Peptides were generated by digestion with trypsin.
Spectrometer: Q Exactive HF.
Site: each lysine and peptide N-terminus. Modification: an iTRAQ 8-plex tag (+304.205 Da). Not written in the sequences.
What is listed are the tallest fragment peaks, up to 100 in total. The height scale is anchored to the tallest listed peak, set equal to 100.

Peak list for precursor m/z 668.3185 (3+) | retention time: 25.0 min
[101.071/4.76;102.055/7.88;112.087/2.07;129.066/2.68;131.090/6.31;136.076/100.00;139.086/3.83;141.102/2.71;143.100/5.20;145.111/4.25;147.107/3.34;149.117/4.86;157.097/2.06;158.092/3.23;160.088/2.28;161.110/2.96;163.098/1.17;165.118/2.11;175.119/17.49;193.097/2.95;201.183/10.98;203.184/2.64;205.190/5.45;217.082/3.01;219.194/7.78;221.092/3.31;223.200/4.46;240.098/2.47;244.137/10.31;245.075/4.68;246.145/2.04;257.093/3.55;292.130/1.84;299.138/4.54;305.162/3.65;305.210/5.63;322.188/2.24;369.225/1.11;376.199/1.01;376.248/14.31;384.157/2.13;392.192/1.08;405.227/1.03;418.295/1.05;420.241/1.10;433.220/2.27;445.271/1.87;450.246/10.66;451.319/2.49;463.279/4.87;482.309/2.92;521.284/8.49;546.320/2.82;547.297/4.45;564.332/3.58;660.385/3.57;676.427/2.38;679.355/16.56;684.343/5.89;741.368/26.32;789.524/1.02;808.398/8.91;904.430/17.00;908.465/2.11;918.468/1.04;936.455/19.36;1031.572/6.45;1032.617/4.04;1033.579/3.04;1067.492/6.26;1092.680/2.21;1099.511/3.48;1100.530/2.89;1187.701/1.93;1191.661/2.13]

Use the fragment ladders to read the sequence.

The neutral mass of the precursor (m/z 668.3185, 3+) is 2001.934 Da.

We read the y series from the C-terminus, starting from water plus a proton (19.018):
y1 175.119: +156.101 = R
y2 322.188: +147.069 = F
y? 450.246: +128.058 = possibly Q, or A + G (order not shown)
y? 521.284: +71.038 = A
y? 684.343: +163.059 = Y
y? 741.368: +57.025 = G
y? 904.430: +163.062 = Y
y? 1067.492: +163.062 = Y
Step from the last y ion to MH+: 935.45 = an unread stretch

Start at 1.007 (a proton) and follow the b series from the N-terminus:
b1 376.248: +375.241 = A with the terminal +304.21
b2 463.279: +87.031 = S
b3 564.332: +101.053 = T
b4 679.355: +115.023 = D
b5 808.398: +129.043 = E
b6 936.455: +128.057 = Q
b7 1099.511: +163.056 = Y

Partial sequence: ASTDEQYYGYA{128.058}FR.

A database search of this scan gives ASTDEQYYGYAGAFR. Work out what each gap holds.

Gap 128.058 -> GA (128.059)
Peptide mass: 2001.938 Da (calculated).

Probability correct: 99%
What each peak is: 136.076 is Y immonium, 741.368 is y7+, 936.455 is b6+, 175.119 is y1+, 904.430 is y8+, 679.355 is b4+, 376.248 is b1+, 450.246 is y4+, 808.398 is b5+, 521.284 is y5+, 102.055 is E immonium, 1067.492 is y9+, 684.343 is y6+, 305.210 is whole tag, 463.279 is b2+, 101.071 is Q immonium, 245.075 is internal-DE, 305.162 is y2-NH3+, 564.332 is b3+, 1099.511 is b7+, 221.092 is internal-YG, 158.092 is y1-NH3+, 217.082 is internal-TD, 193.097 is internal-YG-CO, 546.320 is b3-H2O+, 129.066 is internal-AG, 433.220 is y4-NH3+, 322.188 is y2+, 384.157 is internal-YYG, 908.465 is a6+, 112.087 is R-NH3 immonium, 445.271 is b2-H2O+, 292.130 is internal-QY, 376.199 is y3-NH3+